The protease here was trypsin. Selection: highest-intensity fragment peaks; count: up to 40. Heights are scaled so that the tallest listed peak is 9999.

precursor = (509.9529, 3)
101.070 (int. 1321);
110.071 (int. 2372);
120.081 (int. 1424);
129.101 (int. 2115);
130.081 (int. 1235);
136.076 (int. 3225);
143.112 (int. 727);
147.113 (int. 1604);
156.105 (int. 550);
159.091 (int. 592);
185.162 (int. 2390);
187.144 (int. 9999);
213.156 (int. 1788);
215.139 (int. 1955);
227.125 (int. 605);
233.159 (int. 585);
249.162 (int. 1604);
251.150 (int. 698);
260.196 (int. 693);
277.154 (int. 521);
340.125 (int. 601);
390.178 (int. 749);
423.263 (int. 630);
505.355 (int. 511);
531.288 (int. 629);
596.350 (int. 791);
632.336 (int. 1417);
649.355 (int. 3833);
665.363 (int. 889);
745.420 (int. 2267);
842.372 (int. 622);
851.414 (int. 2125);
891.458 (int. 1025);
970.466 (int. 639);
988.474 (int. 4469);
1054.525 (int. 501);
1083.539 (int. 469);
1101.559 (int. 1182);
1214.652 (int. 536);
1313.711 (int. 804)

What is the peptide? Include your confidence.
{"TLVILHSDPEYLK": "99%"}

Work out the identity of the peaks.
* 147.113 = y1
* 260.196 = y2
* 423.263 = y3
* 649.355 = y5
* 851.414 = y7
* 988.474 = y8
* 1101.559 = y9
* 1214.652 = y10
* 1313.711 = y11
* 215.139 = b2
* 129.101 = y1-H2O
* 970.466 = y8-H2O
* 1083.539 = y9-H2O
* 187.144 = a2
* 249.162 = internal YL-CO
* 251.150 = internal LH
* 277.154 = internal YL
* 340.125 = internal HSD
* 110.071 = H immonium
* 136.076 = Y immonium

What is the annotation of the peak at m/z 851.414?
The identity of the m/z 851.414 peak is y7: the last 7 residues (SDPEYLK), charge 1+.